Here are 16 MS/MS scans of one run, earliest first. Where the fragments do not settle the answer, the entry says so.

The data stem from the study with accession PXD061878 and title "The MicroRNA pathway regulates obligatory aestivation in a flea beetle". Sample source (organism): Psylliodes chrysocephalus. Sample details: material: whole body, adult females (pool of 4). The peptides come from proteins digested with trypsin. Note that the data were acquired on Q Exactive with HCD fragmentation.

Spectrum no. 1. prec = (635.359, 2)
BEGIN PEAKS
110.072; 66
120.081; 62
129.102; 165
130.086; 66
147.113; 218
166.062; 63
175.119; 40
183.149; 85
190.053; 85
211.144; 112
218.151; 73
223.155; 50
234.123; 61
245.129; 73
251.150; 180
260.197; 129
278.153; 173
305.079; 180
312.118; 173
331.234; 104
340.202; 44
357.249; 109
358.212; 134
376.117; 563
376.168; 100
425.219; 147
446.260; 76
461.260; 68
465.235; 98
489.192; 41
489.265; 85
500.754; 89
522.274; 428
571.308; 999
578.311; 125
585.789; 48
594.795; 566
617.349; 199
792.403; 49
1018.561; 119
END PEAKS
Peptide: LHGQMTVLLEK isolated at M+1
Match confidence: 70%
Lower-ranked matches: something else 30%
Labelled peaks:
BEGIN PEAKS
110.072; 66 Imm-H
120.081; 62 ?
129.102; 165 y1-H2O
130.086; 66 y1-NH3
147.113; 218 y1
166.062; 63 ?
175.119; 40 ?
183.149; 85 ?
190.053; 85 ?
211.144; 112 ?
218.151; 73 ?
223.155; 50 a2
234.123; 61 ?
245.129; 73 ?
251.150; 180 b2
260.197; 129 ?
278.153; 173 ?
305.079; 180 ?
312.118; 173 ?
331.234; 104 ?
340.202; 44 ?
357.249; 109 ?
358.212; 134 ?
376.117; 563 ?
376.168; 100 ?
425.219; 147 ?
446.260; 76 ?
461.260; 68 ?
465.235; 98 ?
489.192; 41 ?
489.265; 85 ?
500.754; 89 ?
522.274; 428 ?
571.308; 999 ?
578.311; 125 y10++
585.789; 48 ?
594.795; 566 ?
617.349; 199 ?
792.403; 49 ?
1018.561; 119 y9
END PEAKS

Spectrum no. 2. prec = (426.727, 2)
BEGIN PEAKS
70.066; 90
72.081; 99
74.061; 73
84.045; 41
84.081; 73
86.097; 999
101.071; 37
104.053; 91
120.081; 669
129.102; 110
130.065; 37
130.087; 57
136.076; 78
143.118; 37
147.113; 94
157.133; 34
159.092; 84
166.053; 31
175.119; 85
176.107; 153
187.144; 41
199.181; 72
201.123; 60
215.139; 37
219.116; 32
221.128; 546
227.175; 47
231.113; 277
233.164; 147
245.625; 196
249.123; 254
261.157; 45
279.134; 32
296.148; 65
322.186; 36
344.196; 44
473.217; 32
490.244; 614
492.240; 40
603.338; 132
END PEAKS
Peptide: FTIPMSR isolated at M+1
Match confidence: 80%
Lower-ranked matches: something else 20%
Labelled peaks:
BEGIN PEAKS
70.066; 90 Imm-P
72.081; 99 ?
74.061; 73 Imm-T
84.045; 41 ?
84.081; 73 ?
86.097; 999 Imm-L/I
101.071; 37 ?
104.053; 91 Imm-M
120.081; 669 Imm-F
129.102; 110 ?
130.065; 37 ?
130.087; 57 ?
136.076; 78 ?
143.118; 37 ?
147.113; 94 ?
157.133; 34 ?
159.092; 84 ?
166.053; 31 ?
175.119; 85 y1
176.107; 153 ?
187.144; 41 internal-TI-CO
199.181; 72 ?
201.123; 60 ?
215.139; 37 internal-TI
219.116; 32 ?
221.128; 546 a2
227.175; 47 ?
231.113; 277 b2-H2O
233.164; 147 ?
245.625; 196 y4++
249.123; 254 b2
261.157; 45 ?
279.134; 32 ?
296.148; 65 ?
322.186; 36 ?
344.196; 44 b3-H2O
473.217; 32 y4-NH3
490.244; 614 y4
492.240; 40 ?
603.338; 132 ?
END PEAKS

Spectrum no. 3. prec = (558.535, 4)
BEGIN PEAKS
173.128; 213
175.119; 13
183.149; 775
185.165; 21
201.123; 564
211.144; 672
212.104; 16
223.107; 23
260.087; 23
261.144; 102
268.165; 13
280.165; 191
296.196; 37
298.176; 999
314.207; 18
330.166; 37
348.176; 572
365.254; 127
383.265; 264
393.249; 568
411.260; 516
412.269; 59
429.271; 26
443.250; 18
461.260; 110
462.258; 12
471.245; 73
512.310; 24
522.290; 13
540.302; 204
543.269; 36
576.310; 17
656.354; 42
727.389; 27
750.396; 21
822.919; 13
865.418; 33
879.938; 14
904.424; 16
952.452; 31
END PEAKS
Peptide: LSGDVNPLHIDPNMALMAGHK isolated at M+1
Match confidence: 90%
Lower-ranked matches: none
Bond coverage: 6 of 20
Labelled peaks:
BEGIN PEAKS
173.128; 213 a2
175.119; 13 ?
183.149; 775 ?
185.165; 21 ?
201.123; 564 b2
211.144; 672 ?
212.104; 16 ?
223.107; 23 ?
260.087; 23 ?
261.144; 102 ?
268.165; 13 ?
280.165; 191 ?
296.196; 37 ?
298.176; 999 ?
314.207; 18 ?
330.166; 37 ?
348.176; 572 ?
365.254; 127 ?
383.265; 264 ?
393.249; 568 ?
411.260; 516 ?
412.269; 59 ?
429.271; 26 ?
443.250; 18 ?
461.260; 110 ?
462.258; 12 ?
471.245; 73 ?
512.310; 24 ?
522.290; 13 ?
540.302; 204 ?
543.269; 36 y5
576.310; 17 ?
656.354; 42 y6
727.389; 27 y7
750.396; 21 ?
822.919; 13 y15++
865.418; 33 ?
879.938; 14 y16++
904.424; 16 ?
952.452; 31 ?
END PEAKS

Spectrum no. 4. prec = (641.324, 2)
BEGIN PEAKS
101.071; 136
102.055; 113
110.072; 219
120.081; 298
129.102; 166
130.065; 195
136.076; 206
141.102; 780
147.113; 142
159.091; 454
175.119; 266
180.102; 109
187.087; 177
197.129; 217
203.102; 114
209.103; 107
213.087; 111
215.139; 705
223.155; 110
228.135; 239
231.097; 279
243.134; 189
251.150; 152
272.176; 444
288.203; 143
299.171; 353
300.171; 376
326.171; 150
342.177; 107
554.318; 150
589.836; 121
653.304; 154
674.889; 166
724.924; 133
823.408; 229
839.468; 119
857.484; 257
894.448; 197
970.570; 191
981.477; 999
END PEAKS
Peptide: IWSAGIYWER isolated at M+1
Match confidence: 99%
Lower-ranked matches: none
Bond coverage: 5 of 9
Labelled peaks:
BEGIN PEAKS
101.071; 136 ?
102.055; 113 Imm-E
110.072; 219 ?
120.081; 298 ?
129.102; 166 ?
130.065; 195 ?
136.076; 206 Imm-Y
141.102; 780 ?
147.113; 142 ?
159.091; 454 Imm-W
175.119; 266 y1
180.102; 109 ?
187.087; 177 ?
197.129; 217 ?
203.102; 114 ?
209.103; 107 ?
213.087; 111 ?
215.139; 705 ?
223.155; 110 ?
228.135; 239 ?
231.097; 279 ?
243.134; 189 ?
251.150; 152 ?
272.176; 444 a2
288.203; 143 ?
299.171; 353 ?
300.171; 376 b2
326.171; 150 ?
342.177; 107 ?
554.318; 150 ?
589.836; 121 ?
653.304; 154 y4
674.889; 166 ?
724.924; 133 ?
823.408; 229 y6
839.468; 119 ?
857.484; 257 ?
894.448; 197 y7
970.570; 191 ?
981.477; 999 y8
END PEAKS

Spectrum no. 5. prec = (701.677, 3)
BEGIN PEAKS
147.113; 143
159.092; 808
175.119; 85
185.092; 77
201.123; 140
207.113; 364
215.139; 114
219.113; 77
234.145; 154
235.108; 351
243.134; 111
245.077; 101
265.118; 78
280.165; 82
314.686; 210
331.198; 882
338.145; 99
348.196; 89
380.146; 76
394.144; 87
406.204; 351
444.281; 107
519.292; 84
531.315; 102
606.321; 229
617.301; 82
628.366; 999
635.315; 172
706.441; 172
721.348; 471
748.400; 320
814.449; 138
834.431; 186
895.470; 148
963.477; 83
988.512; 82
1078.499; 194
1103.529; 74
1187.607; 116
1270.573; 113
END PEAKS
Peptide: AYLESGLTYDSSWPSLPSK isolated at M+2
Match confidence: 99%
Lower-ranked matches: none
Bond coverage: 11 of 18
Labelled peaks:
BEGIN PEAKS
147.113; 143 y1
159.092; 808 Imm-W
175.119; 85 ?
185.092; 77 internal-PS
201.123; 140 internal-SL
207.113; 364 a2
215.139; 114 internal-LT
219.113; 77 ?
234.145; 154 y2
235.108; 351 b2
243.134; 111 internal-LE
245.077; 101 ?
265.118; 78 internal-TY
280.165; 82 ?
314.686; 210 y6++
331.198; 882 y3
338.145; 99 ?
348.196; 89 b3
380.146; 76 internal-TYD
394.144; 87 ?
406.204; 351 ?
444.281; 107 y4
519.292; 84 ?
531.315; 102 y5
606.321; 229 ?
617.301; 82 ?
628.366; 999 y6
635.315; 172 ?
706.441; 172 ?
721.348; 471 ?
748.400; 320 ?
814.449; 138 y7
834.431; 186 ?
895.470; 148 ?
963.477; 83 ?
988.512; 82 y9
1078.499; 194 ?
1103.529; 74 y10
1187.607; 116 ?
1270.573; 113 ?
END PEAKS

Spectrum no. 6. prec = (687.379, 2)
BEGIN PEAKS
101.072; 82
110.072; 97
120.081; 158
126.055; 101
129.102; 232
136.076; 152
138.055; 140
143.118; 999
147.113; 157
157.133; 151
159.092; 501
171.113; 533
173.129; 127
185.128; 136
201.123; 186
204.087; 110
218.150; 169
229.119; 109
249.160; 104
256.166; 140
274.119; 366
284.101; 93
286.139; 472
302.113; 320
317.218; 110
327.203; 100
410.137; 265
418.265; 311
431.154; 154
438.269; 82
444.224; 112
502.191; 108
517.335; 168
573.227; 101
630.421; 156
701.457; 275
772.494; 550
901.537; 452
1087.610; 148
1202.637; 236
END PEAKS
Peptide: AVDWEAALVTVAK isolated at M+1
Match confidence: 99%
Lower-ranked matches: none
Bond coverage: 11 of 12
Labelled peaks:
BEGIN PEAKS
101.072; 82 ?
110.072; 97 ?
120.081; 158 ?
126.055; 101 ?
129.102; 232 y1-H2O
136.076; 152 ?
138.055; 140 ?
143.118; 999 a2
147.113; 157 y1
157.133; 151 internal-AL-CO
159.092; 501 Imm-W
171.113; 533 b2
173.129; 127 ?
185.128; 136 internal-AL
201.123; 186 y2-NH3
204.087; 110 ?
218.150; 169 y2
229.119; 109 ?
249.160; 104 ?
256.166; 140 internal-AAL
274.119; 366 internal-DW-CO
284.101; 93 ?
286.139; 472 b3
302.113; 320 internal-DW
317.218; 110 y3
327.203; 100 ?
410.137; 265 ?
418.265; 311 y4
431.154; 154 internal-DWE
438.269; 82 ?
444.224; 112 ?
502.191; 108 internal-DWEA
517.335; 168 y5
573.227; 101 ?
630.421; 156 y6
701.457; 275 y7
772.494; 550 y8
901.537; 452 y9
1087.610; 148 y10
1202.637; 236 y11
END PEAKS

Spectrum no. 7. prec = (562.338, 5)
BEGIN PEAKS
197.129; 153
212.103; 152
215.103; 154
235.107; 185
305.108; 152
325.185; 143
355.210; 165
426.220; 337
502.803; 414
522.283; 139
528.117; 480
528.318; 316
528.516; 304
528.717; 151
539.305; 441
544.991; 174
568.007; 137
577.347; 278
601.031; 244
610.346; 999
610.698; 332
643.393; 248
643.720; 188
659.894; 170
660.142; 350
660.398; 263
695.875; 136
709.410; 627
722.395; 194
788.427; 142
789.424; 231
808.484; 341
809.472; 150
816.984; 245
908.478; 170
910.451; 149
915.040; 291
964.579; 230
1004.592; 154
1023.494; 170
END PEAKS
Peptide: GLPNILKHISNAVKFGIPVVVAINHR isolated at M+1
Match confidence: 90%
Lower-ranked matches: none
Bond coverage: 8 of 25
Labelled peaks:
BEGIN PEAKS
197.129; 153 internal-PV
212.103; 152 internal-PN
215.103; 154 ?
235.107; 185 ?
305.108; 152 ?
325.185; 143 internal-LPN
355.210; 165 y6++
426.220; 337 y3
502.803; 414 y9++
522.283; 139 y4-NH3
528.117; 480 y24^5
528.318; 316 b10-H2O++
528.516; 304 ?
528.717; 151 ?
539.305; 441 y4
544.991; 174 b15+++
568.007; 137 ?
577.347; 278 ?
601.031; 244 ?
610.346; 999 y5
610.698; 332 ?
643.393; 248 ?
643.720; 188 ?
659.894; 170 ?
660.142; 350 ?
660.398; 263 ?
695.875; 136 ?
709.410; 627 y6
722.395; 194 ?
788.427; 142 ?
789.424; 231 ?
808.484; 341 y7
809.472; 150 ?
816.984; 245 b15++
908.478; 170 ?
910.451; 149 ?
915.040; 291 ?
964.579; 230 ?
1004.592; 154 y9
1023.494; 170 ?
END PEAKS

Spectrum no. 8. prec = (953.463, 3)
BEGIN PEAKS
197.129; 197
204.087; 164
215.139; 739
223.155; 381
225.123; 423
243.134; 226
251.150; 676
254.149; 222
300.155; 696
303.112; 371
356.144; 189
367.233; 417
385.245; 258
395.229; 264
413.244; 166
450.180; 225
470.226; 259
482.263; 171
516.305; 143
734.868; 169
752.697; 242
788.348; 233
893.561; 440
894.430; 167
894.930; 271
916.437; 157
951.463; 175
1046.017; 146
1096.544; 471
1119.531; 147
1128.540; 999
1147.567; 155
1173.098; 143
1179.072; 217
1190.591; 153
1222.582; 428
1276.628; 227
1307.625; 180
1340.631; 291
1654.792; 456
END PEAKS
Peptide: ELGLSTPEELGFDKPELHVESVFHM[Oxidation] isolated at M+2
Match confidence: 85%
Lower-ranked matches: something else 15%
Bond coverage: 10 of 24
Labelled peaks:
BEGIN PEAKS
197.129; 197 ?
204.087; 164 ?
215.139; 739 a2
223.155; 381 internal-LH-CO
225.123; 423 b2-H2O
243.134; 226 b2
251.150; 676 internal-LH
254.149; 222 ?
300.155; 696 b3
303.112; 371 y2
356.144; 189 internal-PEE
367.233; 417 ?
385.245; 258 a4
395.229; 264 b4-H2O
413.244; 166 b4
450.180; 225 y3
470.226; 259 internal-DKPE
482.263; 171 b5-H2O
516.305; 143 ?
734.868; 169 y12++
752.697; 242 ?
788.348; 233 ?
893.561; 440 ?
894.430; 167 y15++
894.930; 271 y15++ isotope
916.437; 157 ?
951.463; 175 ?
1046.017; 146 ?
1096.544; 471 y9-H2O
1119.531; 147 y19-H2O++
1128.540; 999 y19++
1147.567; 155 ?
1173.098; 143 ?
1179.072; 217 y20++
1190.591; 153 ?
1222.582; 428 y21++
1276.628; 227 y11-CH4SO
1307.625; 180 y23++
1340.631; 291 y11
1654.792; 456 ?
END PEAKS

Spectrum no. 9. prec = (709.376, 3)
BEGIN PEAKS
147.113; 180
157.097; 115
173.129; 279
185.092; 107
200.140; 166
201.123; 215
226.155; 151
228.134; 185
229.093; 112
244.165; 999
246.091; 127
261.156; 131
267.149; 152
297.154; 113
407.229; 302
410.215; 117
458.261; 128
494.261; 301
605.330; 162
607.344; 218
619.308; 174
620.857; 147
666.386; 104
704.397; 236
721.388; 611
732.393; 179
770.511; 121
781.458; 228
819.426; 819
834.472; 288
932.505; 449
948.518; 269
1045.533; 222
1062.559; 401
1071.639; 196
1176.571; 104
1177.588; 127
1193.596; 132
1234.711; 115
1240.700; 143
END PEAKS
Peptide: SLKEFVDIMNNLNLSYPK isolated at M+1
Match confidence: 99%
Lower-ranked matches: none
Bond coverage: 15 of 17
Labelled peaks:
BEGIN PEAKS
147.113; 180 y1
157.097; 115 ?
173.129; 279 a2
185.092; 107 ?
200.140; 166 internal-NL-CO
201.123; 215 b2
226.155; 151 y2-H2O
228.134; 185 internal-NL
229.093; 112 internal-NN
244.165; 999 y2
246.091; 127 internal-MN
261.156; 131 ?
267.149; 152 ?
297.154; 113 ?
407.229; 302 y3
410.215; 117 b7++
458.261; 128 b4
494.261; 301 y4
605.330; 162 b5
607.344; 218 y5
619.308; 174 ?
620.857; 147 ?
666.386; 104 ?
704.397; 236 b6
721.388; 611 y6
732.393; 179 ?
770.511; 121 ?
781.458; 228 ?
819.426; 819 b7
834.472; 288 y7
932.505; 449 b8
948.518; 269 y8
1045.533; 222 b9-H2O
1062.559; 401 y9
1071.639; 196 ?
1176.571; 104 y10-NH3
1177.588; 127 b10
1193.596; 132 y10
1234.711; 115 ?
1240.700; 143 ?
END PEAKS

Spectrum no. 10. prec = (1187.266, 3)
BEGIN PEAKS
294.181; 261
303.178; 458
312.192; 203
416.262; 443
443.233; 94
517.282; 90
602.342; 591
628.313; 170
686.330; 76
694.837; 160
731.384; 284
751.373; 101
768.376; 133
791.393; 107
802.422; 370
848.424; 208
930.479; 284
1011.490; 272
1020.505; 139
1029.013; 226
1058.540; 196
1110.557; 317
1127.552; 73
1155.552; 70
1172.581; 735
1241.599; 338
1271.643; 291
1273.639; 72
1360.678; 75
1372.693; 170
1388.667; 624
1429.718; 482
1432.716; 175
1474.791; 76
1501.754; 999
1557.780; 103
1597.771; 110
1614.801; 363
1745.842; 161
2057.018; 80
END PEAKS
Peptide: DGNPLTLHYVMFIPTLMGQGTVNQQAEWIQR isolated at M+2
Match confidence: 99%
Lower-ranked matches: none
Bond coverage: 20 of 30
Labelled peaks:
BEGIN PEAKS
294.181; 261 internal-PLT-H2O
303.178; 458 y2
312.192; 203 internal-PLT
416.262; 443 y3
443.233; 94 internal-PTLM
517.282; 90 ?
602.342; 591 y4
628.313; 170 internal-PTLMGQ
686.330; 76 b12-NH3++
694.837; 160 b12++
731.384; 284 y5
751.373; 101 b13++
768.376; 133 ?
791.393; 107 b14-NH3++
802.422; 370 y6
848.424; 208 b8
930.479; 284 y7
1011.490; 272 b9
1020.505; 139 y18-NH3++
1029.013; 226 y18++
1058.540; 196 y8
1110.557; 317 b10
1127.552; 73 ?
1155.552; 70 y9-NH3
1172.581; 735 y9
1241.599; 338 b11
1271.643; 291 y10
1273.639; 72 ?
1360.678; 75 a12
1372.693; 170 y11
1388.667; 624 b12
1429.718; 482 y12
1432.716; 175 ?
1474.791; 76 ?
1501.754; 999 b13
1557.780; 103 y13
1597.771; 110 y14-NH3
1614.801; 363 y14
1745.842; 161 y15
2057.018; 80 y18
END PEAKS

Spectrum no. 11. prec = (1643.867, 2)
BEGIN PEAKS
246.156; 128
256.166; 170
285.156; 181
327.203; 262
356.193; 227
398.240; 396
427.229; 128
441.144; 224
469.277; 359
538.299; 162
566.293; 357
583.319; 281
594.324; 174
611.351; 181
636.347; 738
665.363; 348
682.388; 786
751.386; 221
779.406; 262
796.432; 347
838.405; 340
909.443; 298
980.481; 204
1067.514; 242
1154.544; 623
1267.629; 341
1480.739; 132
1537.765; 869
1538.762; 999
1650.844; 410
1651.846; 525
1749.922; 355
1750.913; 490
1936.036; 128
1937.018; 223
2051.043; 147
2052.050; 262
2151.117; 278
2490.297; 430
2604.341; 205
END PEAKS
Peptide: AALAAANVNPEIVDSVVIGNVISSAASDGGYLAR isolated at M+2
Match confidence: 98%
Lower-ranked matches: none
Bond coverage: 20 of 33
Labelled peaks:
BEGIN PEAKS
246.156; 128 y2
256.166; 170 b3
285.156; 181 internal-ANV
327.203; 262 b4
356.193; 227 internal-AANV
398.240; 396 b5
427.229; 128 ?
441.144; 224 ?
469.277; 359 b6
538.299; 162 ?
566.293; 357 b7-NH3
583.319; 281 b7
594.324; 174 ?
611.351; 181 ?
636.347; 738 y6
665.363; 348 b8-NH3
682.388; 786 b8
751.386; 221 ?
779.406; 262 b9-NH3
796.432; 347 b9
838.405; 340 y8
909.443; 298 y9
980.481; 204 y10
1067.514; 242 y11
1154.544; 623 y12
1267.629; 341 y13
1480.739; 132 y15
1537.765; 869 y16
1538.762; 999 y16 isotope
1650.844; 410 y17
1651.846; 525 y17 isotope
1749.922; 355 y18
1750.913; 490 y18 isotope
1936.036; 128 ?
1937.018; 223 ?
2051.043; 147 y21
2052.050; 262 y21 isotope
2151.117; 278 ?
2490.297; 430 ?
2604.341; 205 ?
END PEAKS

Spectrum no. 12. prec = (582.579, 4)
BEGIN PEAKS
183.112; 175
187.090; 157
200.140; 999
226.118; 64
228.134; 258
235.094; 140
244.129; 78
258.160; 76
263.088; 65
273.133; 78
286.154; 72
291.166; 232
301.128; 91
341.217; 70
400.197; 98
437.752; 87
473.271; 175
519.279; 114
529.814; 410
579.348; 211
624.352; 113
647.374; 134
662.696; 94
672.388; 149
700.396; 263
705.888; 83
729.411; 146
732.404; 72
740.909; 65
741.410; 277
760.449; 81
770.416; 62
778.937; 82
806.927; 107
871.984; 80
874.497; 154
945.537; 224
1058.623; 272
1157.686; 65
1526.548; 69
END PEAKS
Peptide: NLLDKWVNWVLANIKIDSGK isolated at M+1
Match confidence: 99%
Lower-ranked matches: none
Bond coverage: 15 of 19
Labelled peaks:
BEGIN PEAKS
183.112; 175 ?
187.090; 157 ?
200.140; 999 a2
226.118; 64 ?
228.134; 258 b2
235.094; 140 ?
244.129; 78 internal-DK
258.160; 76 internal-WV-CO
263.088; 65 ?
273.133; 78 internal-NW-CO
286.154; 72 internal-WV
291.166; 232 y3
301.128; 91 internal-NW
341.217; 70 b3
400.197; 98 internal-WVN
437.752; 87 y8++
473.271; 175 y9++
519.279; 114 y5
529.814; 410 y10++
579.348; 211 y11++
624.352; 113 y16+++
647.374; 134 y6
662.696; 94 y17+++
672.388; 149 y12++
700.396; 263 y18+++
705.888; 83 ?
729.411; 146 y13++
732.404; 72 ?
740.909; 65 ?
741.410; 277 ?
760.449; 81 y7
770.416; 62 b6
778.937; 82 y14++
806.927; 107 ?
871.984; 80 y15++
874.497; 154 y8
945.537; 224 y9
1058.623; 272 y10
1157.686; 65 y11
1526.548; 69 ?
END PEAKS

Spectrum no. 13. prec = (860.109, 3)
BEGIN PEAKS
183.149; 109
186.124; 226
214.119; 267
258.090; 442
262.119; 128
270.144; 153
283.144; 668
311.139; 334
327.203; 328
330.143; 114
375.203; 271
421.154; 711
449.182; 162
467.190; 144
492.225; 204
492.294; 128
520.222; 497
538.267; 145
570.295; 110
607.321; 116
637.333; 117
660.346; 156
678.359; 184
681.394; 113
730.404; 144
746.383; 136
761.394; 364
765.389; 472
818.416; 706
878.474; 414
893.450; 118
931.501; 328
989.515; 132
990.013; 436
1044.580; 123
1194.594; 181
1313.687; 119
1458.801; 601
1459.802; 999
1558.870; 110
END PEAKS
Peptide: YFSSLPC[Carbamidomethyl]YVPILELFHDVTFK isolated at M+3
Match confidence: 90%
Lower-ranked matches: none
Bond coverage: 5 of 20
Labelled peaks:
BEGIN PEAKS
183.149; 109 ?
186.124; 226 ?
214.119; 267 ?
258.090; 442 ?
262.119; 128 ?
270.144; 153 ?
283.144; 668 a2
311.139; 334 b2
327.203; 328 ?
330.143; 114 ?
375.203; 271 ?
421.154; 711 ?
449.182; 162 ?
467.190; 144 b4-H2O
492.225; 204 ?
492.294; 128 ?
520.222; 497 ?
538.267; 145 ?
570.295; 110 ?
607.321; 116 ?
637.333; 117 ?
660.346; 156 ?
678.359; 184 ?
681.394; 113 ?
730.404; 144 ?
746.383; 136 y6
761.394; 364 ?
765.389; 472 ?
818.416; 706 ?
878.474; 414 ?
893.450; 118 y7
931.501; 328 ?
989.515; 132 y16++
990.013; 436 y16++ isotope
1044.580; 123 ?
1194.594; 181 ?
1313.687; 119 ?
1458.801; 601 y12
1459.802; 999 y12 isotope
1558.870; 110 ?
END PEAKS
Likely interfering peptide: NFLYVSQDPIDQLLLGPAYGTPR, 3+, precursor 859.78. Ions: 262.119 = b2; 375.203 = b3; 538.267 = b4; 637.333 = b5; 761.394 = y7; 818.416 = y8; 931.501 = y9; 1044.580 = y10

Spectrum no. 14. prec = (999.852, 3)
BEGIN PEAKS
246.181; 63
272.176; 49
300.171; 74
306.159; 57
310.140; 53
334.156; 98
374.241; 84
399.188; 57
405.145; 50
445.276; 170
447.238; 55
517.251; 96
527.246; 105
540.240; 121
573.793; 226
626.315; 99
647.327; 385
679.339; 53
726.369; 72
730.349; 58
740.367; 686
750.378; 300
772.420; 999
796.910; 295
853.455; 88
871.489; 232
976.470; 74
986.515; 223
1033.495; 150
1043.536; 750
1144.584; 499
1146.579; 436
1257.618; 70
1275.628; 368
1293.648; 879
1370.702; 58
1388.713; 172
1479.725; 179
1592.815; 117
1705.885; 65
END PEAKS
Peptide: APGGQEPLPEGLFWLLM[Oxidation]TGDVPTEAQVK isolated at M+1
Match confidence: 70%
Lower-ranked matches: PAGGQEPLPEGLFWLLM[Oxidation]TGDVPTEAQVK isolated at M+1 20%
The order of two neighbouring residues is in doubt.
Labelled peaks for the first candidate:
BEGIN PEAKS
246.181; 63 y2
272.176; 49 internal-WL-CO
300.171; 74 internal-WL
306.159; 57 internal-FW-CO
310.140; 53 ?
334.156; 98 internal-FW
374.241; 84 y3
399.188; 57 internal-PTEA
405.145; 50 ?
445.276; 170 y4
447.238; 55 internal-LFW
517.251; 96 ?
527.246; 105 internal-PTEAQ
540.240; 121 b6
573.793; 226 ?
626.315; 99 internal-PTEAQV
647.327; 385 ?
679.339; 53 ?
726.369; 72 ?
730.349; 58 ?
740.367; 686 ?
750.378; 300 b8
772.420; 999 y7
796.910; 295 ?
853.455; 88 ?
871.489; 232 y8
976.470; 74 b10
986.515; 223 y9
1033.495; 150 b11
1043.536; 750 y10
1144.584; 499 y11
1146.579; 436 b12
1257.618; 70 ?
1275.628; 368 b13-H2O
1293.648; 879 b13
1370.702; 58 ?
1388.713; 172 ?
1479.725; 179 b14
1592.815; 117 b15
1705.885; 65 b16
END PEAKS

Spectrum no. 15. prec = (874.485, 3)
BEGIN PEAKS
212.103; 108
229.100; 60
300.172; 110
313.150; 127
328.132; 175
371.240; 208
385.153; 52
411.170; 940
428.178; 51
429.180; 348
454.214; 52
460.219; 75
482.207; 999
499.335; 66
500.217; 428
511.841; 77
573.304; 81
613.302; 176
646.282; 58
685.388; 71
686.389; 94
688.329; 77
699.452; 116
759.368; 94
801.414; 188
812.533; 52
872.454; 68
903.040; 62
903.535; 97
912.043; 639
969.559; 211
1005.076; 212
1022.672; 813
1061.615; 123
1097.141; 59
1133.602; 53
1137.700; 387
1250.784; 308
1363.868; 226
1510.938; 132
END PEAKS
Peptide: C[Pyro-carbamidomethyl]IATALADPNTFLLDPLLSLKPVR
Match confidence: 70%
Lower-ranked matches: something else 30%
Labelled peaks:
BEGIN PEAKS
212.103; 108 internal-PN
229.100; 60 a2
300.172; 110 ?
313.150; 127 internal-PNT
328.132; 175 b3
371.240; 208 y3
385.153; 52 ?
411.170; 940 b4-H2O
428.178; 51 internal-DPNT
429.180; 348 b4
454.214; 52 ?
460.219; 75 internal-PNTF
482.207; 999 b5-H2O
499.335; 66 y4
500.217; 428 b5
511.841; 77 y9++
573.304; 81 internal-PNTFL
613.302; 176 b6
646.282; 58 ?
685.388; 71 ?
686.389; 94 internal-PNTFLL
688.329; 77 ?
699.452; 116 y6
759.368; 94 ?
801.414; 188 ?
812.533; 52 y7
872.454; 68 ?
903.040; 62 y16-H2O++
903.535; 97 y16-NH3++
912.043; 639 y16++
969.559; 211 y17++
1005.076; 212 y18++
1022.672; 813 y9
1061.615; 123 y19++
1097.141; 59 y20++
1133.602; 53 ?
1137.700; 387 y10
1250.784; 308 y11
1363.868; 226 y12
1510.938; 132 y13
END PEAKS

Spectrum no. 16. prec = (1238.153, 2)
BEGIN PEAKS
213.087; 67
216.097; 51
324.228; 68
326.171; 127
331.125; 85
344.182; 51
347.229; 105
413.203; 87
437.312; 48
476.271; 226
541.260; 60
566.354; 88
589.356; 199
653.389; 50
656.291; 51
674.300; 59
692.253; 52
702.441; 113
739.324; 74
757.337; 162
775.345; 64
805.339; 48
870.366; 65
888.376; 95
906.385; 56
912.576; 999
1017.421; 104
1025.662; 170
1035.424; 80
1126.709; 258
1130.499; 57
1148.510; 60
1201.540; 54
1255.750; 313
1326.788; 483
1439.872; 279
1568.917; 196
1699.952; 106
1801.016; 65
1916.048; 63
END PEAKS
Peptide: ETLSQDTMELAETIPLLIESIK isolated at M+1
Match confidence: 99%
Lower-ranked matches: none
Bond coverage: 14 of 21
Labelled peaks:
BEGIN PEAKS
213.087; 67 b2-H2O
216.097; 51 internal-SQ
324.228; 68 internal-IPL
326.171; 127 b3-H2O
331.125; 85 internal-SQD
344.182; 51 b3
347.229; 105 y3
413.203; 87 b4-H2O
437.312; 48 internal-IPLL
476.271; 226 y4
541.260; 60 b5-H2O
566.354; 88 internal-PLLIE
589.356; 199 y5
653.389; 50 internal-PLLIES
656.291; 51 b6-H2O
674.300; 59 b6
692.253; 52 ?
702.441; 113 y6
739.324; 74 ?
757.337; 162 b7-H2O
775.345; 64 b7
805.339; 48 ?
870.366; 65 ?
888.376; 95 b8-H2O
906.385; 56 b8
912.576; 999 y8
1017.421; 104 b9-H2O
1025.662; 170 y9
1035.424; 80 b9
1126.709; 258 y10
1130.499; 57 b10-H2O
1148.510; 60 b10
1201.540; 54 b11-H2O
1255.750; 313 y11
1326.788; 483 y12
1439.872; 279 y13
1568.917; 196 y14
1699.952; 106 y15
1801.016; 65 y16
1916.048; 63 ?
END PEAKS